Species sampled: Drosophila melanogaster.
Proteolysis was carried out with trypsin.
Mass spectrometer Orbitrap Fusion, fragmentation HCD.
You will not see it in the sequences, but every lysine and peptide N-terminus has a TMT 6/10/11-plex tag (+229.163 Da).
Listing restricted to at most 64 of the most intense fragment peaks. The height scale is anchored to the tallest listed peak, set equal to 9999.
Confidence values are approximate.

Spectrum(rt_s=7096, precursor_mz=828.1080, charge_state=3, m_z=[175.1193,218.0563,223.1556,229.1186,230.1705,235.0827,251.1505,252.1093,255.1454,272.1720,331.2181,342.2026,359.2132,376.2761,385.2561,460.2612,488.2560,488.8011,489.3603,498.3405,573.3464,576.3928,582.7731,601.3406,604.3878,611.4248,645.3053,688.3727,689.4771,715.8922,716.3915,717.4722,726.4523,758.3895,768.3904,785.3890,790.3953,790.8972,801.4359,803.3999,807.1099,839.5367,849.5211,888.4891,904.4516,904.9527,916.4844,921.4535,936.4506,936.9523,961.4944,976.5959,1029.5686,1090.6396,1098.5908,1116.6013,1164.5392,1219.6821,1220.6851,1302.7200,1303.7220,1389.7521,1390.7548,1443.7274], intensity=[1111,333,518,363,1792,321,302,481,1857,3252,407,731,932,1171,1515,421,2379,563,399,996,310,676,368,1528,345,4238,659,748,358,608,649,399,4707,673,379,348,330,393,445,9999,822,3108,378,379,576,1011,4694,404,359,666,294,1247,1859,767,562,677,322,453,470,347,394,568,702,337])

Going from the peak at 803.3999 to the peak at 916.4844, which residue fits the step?
Observed difference: 113.0845. Matching residue: leucine or isoleucine (L/I). Residue mass: 113.0841.

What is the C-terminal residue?
Arginine (R).

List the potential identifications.
EEISDLLSM[Oxidation]ENHIDLIIPR
Confidence in the match: very high, 99%

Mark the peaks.
175.12 [y1], 223.16 [int HI-CO], 229.12 [int DL], 230.17 [intact tag], 251.15 [int HI], 252.11 [int NH], 255.15 [y2-NH3], 272.17 [y2], 331.22 [a1], 342.20 [int DLL], 359.21 [b1], 385.26 [y3], 460.26 [a2], 488.26 [b2], 488.80 [y8 2+], 498.34 [y4], 573.35 [a3], 601.34 [b3], 611.42 [y5], 688.37 [b4], 726.45 [y6], 785.39 [b5-H2O], 803.40 [b5], 839.54 [y7], 888.49 [a6], 916.48 [b6], 936.45 [b14 2+], 936.95 [b14 2+ iso1], 976.60 [y8], 1029.57 [b7], 1090.64 [y9], 1098.59 [b8-H2O], 1116.60 [b8], 1219.68 [y10], 1220.69 [y10 iso1], 1302.72 [y11-CH4SO], 1303.72 [y11-CH4SO iso1], 1389.75 [y12-CH4SO], 1390.75 [y12-CH4SO iso1]

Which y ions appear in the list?
y1, y2, y3, y4, y5, y6, y7, y8, y9 and y10.

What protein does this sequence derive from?
Delta-1-pyrroline-5-carboxylate synthase (P5CS, Q9VNW6), residues 526 to 544.

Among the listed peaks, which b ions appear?
b1, b2, b3, b4, b5, b6, b7, b8 and b14.